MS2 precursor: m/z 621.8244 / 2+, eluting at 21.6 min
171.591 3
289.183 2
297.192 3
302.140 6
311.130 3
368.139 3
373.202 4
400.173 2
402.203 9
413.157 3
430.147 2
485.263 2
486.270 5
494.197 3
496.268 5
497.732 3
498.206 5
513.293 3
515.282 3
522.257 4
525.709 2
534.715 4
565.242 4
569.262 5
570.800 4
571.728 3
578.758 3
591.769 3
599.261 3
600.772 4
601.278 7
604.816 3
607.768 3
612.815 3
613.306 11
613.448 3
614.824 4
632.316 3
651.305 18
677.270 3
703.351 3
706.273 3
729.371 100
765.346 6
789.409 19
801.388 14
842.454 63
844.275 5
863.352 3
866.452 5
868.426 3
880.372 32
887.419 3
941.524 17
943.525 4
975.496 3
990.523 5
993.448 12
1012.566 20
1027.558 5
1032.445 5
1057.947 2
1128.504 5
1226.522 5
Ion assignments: {"289.183": "y3", "302.140": "b3", "485.263": "y5-H2O", "496.268": "b5-H2O", "612.815": "precursor-H2O++", "613.306": "precursor-NH3++", "632.316": "y6", "729.371": "y7", "842.454": "y8", "941.524": "y9", "1012.566": "y10"}
Putative peptide: TEAVLPEDVAAK
P(correct): 99%
Alternatives: nothing close
Mods: none
Chemical formula: C54H91N13O20
Precursor error: -12.9 ppm
Bond coverage: 6 of 11
Source protein: Uncharacterized protein (PDIGIT_LOCUS12911, A0A9W4USW8)
Location: 412-423
Precursor neutral mass: 1241.634 Da
Apparently also in the isolation window: SYIDNEAEFR/2 at m/z 622.28, with y5 651.305, y6 765.346, y7 880.372, y8 993.448

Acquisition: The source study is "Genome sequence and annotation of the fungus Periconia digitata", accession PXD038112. Source species: Periconia digitata. Sample conditions: strain: Y3 (CNCM I-4278); material: mycelium. Peptides were generated by digestion with trypsin. The peptides were measured on timsTOF Pro.